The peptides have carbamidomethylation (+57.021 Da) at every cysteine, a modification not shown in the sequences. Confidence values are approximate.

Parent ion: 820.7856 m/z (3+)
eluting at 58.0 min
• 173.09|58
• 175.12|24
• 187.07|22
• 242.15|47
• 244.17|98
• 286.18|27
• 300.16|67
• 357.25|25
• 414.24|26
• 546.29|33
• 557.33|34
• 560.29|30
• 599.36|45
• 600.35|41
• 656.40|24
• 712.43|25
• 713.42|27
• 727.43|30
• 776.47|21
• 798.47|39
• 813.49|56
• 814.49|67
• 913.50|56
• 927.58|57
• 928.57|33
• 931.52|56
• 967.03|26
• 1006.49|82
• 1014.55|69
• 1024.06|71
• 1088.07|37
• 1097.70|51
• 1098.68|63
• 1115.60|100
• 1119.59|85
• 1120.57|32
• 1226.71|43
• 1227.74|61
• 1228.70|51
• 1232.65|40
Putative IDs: unassigned

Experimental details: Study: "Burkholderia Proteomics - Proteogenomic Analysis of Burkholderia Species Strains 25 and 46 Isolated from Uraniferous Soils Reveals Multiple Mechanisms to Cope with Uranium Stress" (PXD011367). Taxon: Burkholderia sp. H5.7(2011). Protease: trypsin. Measured on Q Exactive.